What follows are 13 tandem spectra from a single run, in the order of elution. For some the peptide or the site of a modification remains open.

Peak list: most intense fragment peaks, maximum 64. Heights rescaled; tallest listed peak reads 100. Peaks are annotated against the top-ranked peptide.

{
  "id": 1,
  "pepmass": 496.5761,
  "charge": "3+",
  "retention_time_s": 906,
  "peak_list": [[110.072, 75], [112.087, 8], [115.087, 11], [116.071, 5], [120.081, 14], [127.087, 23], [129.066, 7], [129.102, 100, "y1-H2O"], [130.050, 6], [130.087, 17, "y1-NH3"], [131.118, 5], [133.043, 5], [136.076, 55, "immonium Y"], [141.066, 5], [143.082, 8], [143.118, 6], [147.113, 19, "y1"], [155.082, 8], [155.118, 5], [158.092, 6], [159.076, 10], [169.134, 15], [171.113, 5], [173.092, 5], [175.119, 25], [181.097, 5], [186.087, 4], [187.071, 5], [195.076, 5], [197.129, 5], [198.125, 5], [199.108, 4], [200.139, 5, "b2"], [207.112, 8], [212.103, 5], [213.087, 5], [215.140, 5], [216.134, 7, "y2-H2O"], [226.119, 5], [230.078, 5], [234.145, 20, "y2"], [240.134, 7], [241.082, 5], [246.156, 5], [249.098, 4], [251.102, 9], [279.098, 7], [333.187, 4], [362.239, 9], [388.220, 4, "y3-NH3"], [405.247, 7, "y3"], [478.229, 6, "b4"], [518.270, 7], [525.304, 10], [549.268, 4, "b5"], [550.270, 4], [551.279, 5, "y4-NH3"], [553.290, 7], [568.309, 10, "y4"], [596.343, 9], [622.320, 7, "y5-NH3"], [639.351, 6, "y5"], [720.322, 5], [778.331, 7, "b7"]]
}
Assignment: AKDYANDAAYK[Carbamyl]SK
Confidence: probable
Close rivals: none found
Precursor error: +0.8 ppm
Precursor neutral mass: 1486.706 Da
Order taken from the database: A1-K2, D3-Y4, N6-D7

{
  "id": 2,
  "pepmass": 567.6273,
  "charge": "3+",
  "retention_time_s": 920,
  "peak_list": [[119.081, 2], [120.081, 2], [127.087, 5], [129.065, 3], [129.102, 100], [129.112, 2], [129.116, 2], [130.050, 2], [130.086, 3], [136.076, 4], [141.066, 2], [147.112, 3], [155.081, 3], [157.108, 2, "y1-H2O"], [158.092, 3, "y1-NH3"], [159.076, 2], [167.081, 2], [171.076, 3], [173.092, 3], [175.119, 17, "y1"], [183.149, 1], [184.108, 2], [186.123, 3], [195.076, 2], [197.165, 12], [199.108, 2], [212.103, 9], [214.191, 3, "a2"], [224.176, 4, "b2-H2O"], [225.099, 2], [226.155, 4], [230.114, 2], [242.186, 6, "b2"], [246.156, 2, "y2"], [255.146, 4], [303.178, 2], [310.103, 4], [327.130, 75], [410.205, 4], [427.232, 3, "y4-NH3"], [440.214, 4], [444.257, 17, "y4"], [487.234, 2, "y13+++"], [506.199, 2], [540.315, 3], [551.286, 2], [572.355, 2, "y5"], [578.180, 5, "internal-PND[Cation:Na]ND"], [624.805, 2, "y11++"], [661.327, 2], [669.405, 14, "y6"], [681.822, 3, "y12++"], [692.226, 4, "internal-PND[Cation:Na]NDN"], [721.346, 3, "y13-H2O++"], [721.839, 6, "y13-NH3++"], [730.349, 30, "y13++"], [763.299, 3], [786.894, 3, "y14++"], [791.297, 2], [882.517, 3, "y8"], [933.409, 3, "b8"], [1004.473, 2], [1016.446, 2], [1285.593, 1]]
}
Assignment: KIPNDNDNVPKPTAR with a sodium ion in place of a proton (+21.982 Da); the site is not settled
Confidence: probable
Close rivals: none found
Precursor neutral mass: 1699.860 Da

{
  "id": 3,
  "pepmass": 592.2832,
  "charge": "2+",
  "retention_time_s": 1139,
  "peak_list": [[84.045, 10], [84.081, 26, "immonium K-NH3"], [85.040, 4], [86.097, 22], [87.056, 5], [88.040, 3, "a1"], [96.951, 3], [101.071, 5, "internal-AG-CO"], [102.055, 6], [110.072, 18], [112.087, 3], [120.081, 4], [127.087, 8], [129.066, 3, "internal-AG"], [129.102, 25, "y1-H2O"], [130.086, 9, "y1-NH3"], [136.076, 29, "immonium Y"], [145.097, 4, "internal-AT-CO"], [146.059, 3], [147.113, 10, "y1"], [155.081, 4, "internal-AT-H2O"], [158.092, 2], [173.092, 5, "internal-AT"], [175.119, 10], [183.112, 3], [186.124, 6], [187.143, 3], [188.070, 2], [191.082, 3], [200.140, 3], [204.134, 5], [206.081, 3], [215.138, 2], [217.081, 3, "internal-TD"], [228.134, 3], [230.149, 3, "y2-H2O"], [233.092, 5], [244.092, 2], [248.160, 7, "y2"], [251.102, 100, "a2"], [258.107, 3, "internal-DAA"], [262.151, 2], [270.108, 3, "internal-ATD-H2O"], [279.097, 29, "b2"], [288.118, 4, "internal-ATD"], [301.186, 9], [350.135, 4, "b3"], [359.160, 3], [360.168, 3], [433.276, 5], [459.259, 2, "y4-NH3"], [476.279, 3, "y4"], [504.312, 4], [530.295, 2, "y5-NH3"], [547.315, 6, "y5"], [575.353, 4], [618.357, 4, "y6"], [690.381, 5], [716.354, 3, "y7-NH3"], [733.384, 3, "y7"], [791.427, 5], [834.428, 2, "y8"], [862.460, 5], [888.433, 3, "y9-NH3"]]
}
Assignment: DYATDAAGK[Carbamyl]TK
Confidence: favoured
Close rivals: [Carbamyl]-DYATDAAGKTK (outside chance)
Same sequence; the site is what is uncertain.
Precursor neutral mass: 1182.552 Da

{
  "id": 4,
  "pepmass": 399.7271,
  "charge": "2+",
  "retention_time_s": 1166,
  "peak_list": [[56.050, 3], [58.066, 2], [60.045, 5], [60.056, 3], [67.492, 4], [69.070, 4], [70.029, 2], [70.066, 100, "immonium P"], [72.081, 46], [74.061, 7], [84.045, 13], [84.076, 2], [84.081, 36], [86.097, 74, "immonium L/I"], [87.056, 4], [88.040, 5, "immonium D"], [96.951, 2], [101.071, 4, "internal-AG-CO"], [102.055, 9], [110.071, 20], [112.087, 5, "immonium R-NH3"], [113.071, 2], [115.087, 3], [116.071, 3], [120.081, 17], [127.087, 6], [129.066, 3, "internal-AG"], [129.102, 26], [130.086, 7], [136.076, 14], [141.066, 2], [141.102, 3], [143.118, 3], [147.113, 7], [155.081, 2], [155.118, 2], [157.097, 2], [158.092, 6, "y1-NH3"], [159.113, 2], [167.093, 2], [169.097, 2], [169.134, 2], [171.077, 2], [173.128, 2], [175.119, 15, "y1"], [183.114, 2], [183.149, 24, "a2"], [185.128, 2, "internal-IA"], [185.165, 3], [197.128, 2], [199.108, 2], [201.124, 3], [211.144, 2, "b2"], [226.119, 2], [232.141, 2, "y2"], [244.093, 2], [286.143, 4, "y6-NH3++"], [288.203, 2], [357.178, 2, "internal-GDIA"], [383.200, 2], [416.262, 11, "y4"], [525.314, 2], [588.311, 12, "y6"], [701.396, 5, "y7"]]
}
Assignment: PIGDIAGR
Confidence: uncertain
Close rivals: none found
Precursor neutral mass: 797.440 Da

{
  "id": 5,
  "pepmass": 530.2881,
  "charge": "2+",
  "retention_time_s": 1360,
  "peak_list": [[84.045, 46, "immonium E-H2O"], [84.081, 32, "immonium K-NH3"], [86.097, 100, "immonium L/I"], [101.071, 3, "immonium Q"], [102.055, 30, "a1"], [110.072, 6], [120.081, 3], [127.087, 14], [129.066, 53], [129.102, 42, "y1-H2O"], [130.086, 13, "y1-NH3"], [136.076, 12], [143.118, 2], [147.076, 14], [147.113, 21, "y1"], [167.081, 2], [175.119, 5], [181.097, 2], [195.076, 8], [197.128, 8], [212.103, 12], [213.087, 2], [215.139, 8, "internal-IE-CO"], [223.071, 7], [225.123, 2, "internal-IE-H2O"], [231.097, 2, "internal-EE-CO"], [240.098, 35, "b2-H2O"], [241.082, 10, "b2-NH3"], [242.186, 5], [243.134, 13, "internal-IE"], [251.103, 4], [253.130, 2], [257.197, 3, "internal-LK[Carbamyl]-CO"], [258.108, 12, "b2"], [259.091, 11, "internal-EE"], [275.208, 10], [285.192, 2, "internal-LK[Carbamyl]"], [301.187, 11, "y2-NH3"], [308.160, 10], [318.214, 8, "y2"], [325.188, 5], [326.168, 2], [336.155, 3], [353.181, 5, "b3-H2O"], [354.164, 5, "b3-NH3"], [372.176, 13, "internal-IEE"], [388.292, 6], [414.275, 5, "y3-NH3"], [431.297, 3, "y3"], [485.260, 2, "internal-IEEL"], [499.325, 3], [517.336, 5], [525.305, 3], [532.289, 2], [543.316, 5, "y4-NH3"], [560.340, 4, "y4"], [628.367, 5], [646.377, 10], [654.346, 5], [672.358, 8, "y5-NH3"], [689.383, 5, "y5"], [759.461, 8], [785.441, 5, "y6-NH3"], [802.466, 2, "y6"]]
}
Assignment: EQIEELK[Carbamyl]K
Confidence: uncertain
Close rivals: none found
Precursor neutral mass: 1058.562 Da

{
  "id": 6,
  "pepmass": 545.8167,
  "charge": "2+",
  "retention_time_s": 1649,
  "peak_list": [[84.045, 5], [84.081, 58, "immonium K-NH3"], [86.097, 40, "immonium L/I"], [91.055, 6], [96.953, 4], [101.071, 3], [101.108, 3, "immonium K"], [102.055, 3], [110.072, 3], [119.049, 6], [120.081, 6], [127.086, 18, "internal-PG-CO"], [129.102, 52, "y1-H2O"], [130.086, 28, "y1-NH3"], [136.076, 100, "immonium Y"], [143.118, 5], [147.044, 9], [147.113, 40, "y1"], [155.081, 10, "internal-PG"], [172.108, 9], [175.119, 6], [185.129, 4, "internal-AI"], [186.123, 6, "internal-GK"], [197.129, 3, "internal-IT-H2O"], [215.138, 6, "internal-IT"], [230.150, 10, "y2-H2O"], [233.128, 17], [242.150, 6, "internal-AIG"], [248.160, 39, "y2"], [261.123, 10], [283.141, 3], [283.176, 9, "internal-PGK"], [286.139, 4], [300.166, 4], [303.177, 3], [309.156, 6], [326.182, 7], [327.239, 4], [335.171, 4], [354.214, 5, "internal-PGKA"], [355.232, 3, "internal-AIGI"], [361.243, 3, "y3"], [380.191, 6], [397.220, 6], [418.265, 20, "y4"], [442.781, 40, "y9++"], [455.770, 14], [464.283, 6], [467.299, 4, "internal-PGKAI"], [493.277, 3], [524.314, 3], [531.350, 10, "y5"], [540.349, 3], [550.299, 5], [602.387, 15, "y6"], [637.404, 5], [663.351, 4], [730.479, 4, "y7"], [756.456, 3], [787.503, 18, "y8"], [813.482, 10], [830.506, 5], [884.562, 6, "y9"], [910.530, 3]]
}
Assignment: [Carbamyl]-YPGKAIGITK
Confidence: favoured
Close rivals: YPGK[Carbamyl]AIGITK (outside chance)
Same sequence; the site is what is uncertain.
Precursor neutral mass: 1089.619 Da

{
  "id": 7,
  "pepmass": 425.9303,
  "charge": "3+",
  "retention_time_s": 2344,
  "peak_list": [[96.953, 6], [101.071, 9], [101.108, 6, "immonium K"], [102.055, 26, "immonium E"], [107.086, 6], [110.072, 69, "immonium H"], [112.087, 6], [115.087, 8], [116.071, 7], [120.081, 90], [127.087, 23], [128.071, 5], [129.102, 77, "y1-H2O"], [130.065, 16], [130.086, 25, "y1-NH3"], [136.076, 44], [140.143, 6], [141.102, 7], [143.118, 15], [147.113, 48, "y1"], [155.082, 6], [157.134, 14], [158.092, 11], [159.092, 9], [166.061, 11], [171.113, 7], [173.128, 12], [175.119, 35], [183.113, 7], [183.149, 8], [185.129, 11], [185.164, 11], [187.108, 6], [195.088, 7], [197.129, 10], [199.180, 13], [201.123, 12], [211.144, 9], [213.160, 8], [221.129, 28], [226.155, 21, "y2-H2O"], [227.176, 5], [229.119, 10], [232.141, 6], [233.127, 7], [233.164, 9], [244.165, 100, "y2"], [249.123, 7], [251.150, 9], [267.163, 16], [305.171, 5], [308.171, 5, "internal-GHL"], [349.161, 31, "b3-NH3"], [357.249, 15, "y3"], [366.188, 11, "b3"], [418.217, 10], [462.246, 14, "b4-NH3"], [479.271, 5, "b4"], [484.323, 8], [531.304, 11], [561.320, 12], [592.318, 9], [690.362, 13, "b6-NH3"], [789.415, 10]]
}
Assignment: K[Carbamyl]GHLVEVILPK
Confidence: favoured
Close rivals: [Carbamyl]-KGHLVEVILPK (outside chance)
Same sequence; the site is what is uncertain.
Precursor neutral mass: 1274.769 Da

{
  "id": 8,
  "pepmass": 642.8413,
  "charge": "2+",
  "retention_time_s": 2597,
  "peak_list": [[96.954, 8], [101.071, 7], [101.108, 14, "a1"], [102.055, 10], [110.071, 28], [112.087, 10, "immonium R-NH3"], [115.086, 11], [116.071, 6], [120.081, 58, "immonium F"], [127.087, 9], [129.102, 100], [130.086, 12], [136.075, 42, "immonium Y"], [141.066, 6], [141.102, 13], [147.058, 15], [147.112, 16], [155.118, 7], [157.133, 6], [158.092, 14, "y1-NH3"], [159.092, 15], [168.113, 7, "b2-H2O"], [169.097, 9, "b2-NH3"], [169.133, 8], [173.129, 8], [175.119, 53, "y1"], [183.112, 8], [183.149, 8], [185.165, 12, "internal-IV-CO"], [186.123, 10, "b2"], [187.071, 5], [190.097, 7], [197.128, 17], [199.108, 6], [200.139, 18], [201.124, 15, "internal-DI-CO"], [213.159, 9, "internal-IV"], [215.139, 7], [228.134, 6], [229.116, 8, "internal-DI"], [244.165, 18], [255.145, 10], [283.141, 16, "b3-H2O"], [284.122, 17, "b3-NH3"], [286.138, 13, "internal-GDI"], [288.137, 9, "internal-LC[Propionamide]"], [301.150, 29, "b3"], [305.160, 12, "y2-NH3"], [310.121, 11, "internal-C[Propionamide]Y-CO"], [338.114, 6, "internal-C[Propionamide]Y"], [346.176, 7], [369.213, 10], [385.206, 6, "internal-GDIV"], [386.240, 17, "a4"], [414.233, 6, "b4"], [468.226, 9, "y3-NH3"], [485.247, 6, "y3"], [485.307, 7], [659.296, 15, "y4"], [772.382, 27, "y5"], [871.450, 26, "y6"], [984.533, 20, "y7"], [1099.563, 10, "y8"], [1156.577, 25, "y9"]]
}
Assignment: KGDIVLC[Propionamide]YFR
Confidence: probable
Close rivals: none found
Precursor error: -1.2 ppm
Precursor neutral mass: 1283.668 Da
Order taken from the database: Y8-F9

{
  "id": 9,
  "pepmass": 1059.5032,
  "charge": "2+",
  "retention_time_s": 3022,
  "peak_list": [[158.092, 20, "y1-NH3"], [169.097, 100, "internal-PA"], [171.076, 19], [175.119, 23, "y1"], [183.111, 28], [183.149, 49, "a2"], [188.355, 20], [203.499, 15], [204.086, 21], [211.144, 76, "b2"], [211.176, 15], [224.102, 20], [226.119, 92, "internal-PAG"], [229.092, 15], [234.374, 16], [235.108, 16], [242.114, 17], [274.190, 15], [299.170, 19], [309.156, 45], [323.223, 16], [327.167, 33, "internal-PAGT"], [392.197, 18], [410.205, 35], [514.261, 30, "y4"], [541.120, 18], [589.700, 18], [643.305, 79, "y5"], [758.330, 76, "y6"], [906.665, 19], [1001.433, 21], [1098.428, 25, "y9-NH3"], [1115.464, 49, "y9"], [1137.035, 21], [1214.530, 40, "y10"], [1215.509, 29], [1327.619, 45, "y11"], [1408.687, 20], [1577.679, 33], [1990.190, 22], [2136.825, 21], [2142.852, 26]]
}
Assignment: IPAGTTSYLVNQDDEQ[Ammonia-loss]DLR
Confidence: favoured
Close rivals: none found
Precursor neutral mass: 2116.992 Da

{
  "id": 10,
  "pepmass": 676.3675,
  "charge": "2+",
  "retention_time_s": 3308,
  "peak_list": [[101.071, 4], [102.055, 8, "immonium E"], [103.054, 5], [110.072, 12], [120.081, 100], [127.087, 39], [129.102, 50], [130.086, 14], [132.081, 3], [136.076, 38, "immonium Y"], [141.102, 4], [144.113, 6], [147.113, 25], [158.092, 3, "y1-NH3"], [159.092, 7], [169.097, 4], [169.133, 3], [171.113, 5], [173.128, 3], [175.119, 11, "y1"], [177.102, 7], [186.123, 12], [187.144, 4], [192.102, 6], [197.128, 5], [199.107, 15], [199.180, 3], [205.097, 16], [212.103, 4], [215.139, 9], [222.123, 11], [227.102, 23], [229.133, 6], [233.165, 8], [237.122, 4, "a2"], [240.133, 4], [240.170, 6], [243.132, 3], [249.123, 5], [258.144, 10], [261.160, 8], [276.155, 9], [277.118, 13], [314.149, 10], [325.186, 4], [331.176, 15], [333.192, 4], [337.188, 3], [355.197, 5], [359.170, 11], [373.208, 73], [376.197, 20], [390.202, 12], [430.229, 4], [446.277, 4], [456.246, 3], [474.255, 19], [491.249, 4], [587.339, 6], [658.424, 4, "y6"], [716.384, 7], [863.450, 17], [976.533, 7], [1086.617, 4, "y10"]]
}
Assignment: YTDAELLLLSGR selected as M+1
Confidence: outside chance
Close rivals: PNYLYLLPTEK selected as M+1 (outside chance)
Another sequence also explains some of the peaks.
Precursor neutral mass: 1350.720 Da (M+1 peak)

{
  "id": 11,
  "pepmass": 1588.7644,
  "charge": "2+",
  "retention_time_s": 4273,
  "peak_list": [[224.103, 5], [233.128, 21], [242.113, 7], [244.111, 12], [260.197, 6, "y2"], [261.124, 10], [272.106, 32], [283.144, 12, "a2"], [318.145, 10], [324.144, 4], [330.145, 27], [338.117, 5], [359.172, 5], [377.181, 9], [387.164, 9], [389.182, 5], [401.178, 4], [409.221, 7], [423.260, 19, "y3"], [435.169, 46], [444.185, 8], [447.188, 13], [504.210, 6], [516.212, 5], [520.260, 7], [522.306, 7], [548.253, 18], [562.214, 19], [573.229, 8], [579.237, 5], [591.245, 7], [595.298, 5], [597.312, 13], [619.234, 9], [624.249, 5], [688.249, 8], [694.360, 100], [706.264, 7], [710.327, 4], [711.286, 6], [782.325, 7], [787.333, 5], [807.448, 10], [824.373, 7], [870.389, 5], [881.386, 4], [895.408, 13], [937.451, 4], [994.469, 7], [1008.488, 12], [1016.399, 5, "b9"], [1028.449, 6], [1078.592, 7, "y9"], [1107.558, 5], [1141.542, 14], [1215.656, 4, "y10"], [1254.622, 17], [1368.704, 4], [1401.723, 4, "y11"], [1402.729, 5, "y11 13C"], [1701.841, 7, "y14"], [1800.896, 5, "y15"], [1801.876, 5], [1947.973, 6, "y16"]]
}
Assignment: YFSGPYGEDVIFVANDWHTALIPC[Carbamidomethyl]YLK selected as M+1
Confidence: probable
Close rivals: none found
Precursor neutral mass: 3175.514 Da (M+1 peak)
Order taken from the database: Y1-D9, V10-I11, A14-D16, T19-C24, L26-K27

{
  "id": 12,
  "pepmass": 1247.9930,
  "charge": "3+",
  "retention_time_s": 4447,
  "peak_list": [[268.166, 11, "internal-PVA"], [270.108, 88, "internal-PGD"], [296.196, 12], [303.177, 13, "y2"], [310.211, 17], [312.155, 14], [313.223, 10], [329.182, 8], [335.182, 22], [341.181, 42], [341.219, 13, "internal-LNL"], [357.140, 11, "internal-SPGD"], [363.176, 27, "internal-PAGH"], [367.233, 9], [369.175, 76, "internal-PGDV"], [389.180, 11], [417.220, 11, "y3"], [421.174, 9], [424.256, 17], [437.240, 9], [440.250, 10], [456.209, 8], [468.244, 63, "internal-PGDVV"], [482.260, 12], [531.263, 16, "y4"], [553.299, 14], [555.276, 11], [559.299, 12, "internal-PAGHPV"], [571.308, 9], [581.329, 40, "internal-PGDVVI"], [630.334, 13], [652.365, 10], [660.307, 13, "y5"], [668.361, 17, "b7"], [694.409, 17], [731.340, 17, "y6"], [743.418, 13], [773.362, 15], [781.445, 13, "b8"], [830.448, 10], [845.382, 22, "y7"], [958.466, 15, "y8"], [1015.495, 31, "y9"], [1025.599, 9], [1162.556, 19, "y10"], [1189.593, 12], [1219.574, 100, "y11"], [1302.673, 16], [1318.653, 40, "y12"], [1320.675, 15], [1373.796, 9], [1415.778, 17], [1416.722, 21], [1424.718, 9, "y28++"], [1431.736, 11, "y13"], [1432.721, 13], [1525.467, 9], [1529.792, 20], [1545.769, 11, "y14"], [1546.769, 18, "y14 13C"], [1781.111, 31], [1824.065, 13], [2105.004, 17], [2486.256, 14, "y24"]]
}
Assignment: LSPGDVVIIPAGHPVAISASSN[Deamidated]LNLVGFGINAENNQR
Confidence: uncertain
Close rivals: LSPGDVVIIPAGHPVAISASSNLN[Deamidated]LVGFGINAENNQR (outside chance)
Same sequence; the site is what is uncertain.
Precursor neutral mass: 3740.957 Da

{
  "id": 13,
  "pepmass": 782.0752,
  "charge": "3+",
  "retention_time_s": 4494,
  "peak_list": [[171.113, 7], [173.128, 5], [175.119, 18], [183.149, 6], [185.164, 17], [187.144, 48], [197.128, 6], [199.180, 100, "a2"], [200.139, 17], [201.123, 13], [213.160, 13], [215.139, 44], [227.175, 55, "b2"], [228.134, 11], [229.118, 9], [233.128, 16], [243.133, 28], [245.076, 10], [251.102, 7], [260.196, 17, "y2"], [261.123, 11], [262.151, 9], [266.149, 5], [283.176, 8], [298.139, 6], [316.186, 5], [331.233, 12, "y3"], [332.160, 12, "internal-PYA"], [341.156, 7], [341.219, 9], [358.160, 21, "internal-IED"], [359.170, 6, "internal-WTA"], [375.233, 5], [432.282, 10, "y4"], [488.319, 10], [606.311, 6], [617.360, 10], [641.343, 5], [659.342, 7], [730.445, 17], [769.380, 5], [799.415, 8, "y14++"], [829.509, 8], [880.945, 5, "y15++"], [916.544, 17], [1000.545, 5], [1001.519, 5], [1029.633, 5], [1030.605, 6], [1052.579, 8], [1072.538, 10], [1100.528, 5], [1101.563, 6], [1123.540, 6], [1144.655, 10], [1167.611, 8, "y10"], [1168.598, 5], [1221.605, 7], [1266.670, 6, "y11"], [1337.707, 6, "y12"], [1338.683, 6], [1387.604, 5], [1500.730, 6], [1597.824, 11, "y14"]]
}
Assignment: LLIEDYPYAVDGLEIWTAIK and a sodium ion in place of a proton (+21.982 Da), position not fixed by the fragments
Confidence: probable
Close rivals: none found
Precursor neutral mass: 2343.204 Da

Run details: Protease for the digest: trypsin. Fragmentation by HCD.